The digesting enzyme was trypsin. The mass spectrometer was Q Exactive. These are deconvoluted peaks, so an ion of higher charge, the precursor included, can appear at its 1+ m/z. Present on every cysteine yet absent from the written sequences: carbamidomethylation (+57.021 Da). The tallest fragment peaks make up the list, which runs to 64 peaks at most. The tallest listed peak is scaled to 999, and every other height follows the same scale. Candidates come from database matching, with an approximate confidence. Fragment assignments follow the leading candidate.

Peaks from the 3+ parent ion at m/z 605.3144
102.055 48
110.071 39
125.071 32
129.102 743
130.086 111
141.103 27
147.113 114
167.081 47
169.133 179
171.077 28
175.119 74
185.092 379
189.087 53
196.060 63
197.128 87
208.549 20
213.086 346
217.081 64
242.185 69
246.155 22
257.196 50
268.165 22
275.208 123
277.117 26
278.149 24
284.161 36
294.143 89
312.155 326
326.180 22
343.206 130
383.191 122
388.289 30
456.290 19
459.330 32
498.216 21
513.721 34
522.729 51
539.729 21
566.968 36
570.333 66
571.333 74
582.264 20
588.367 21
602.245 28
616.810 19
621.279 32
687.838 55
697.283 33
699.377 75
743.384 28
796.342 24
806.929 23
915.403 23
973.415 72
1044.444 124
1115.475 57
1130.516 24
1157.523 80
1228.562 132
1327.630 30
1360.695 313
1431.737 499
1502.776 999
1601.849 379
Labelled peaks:
mz,ion
147.113,y1
275.208,y2
388.289,y3
459.330,y4
588.367,y5
1360.695,y12
1431.737,y13
1502.776,y14
1601.849,y15
566.968,y16+++
213.086,b2
312.155,b3
383.191,b4
129.102,y1-H2O
130.086,y1-NH3
257.196,y2-H2O
743.384,y14-NH3++
294.143,b3-H2O
185.092,a2
284.161,a3
169.133,internal-PV-CO
197.128,internal-PV
242.185,internal-LK
268.165,internal-PVA
102.055,imm. E
Top candidate: DPVAAGSRDDEIEALKK 0.99
Elemental formula: C76H128N22O29
Calculated monoisotopic mass: 1812.9218 Da
Precursor mass error: -0.2 ppm
Intensity explained: 74%
Measured neutral mass: 1812.921 Da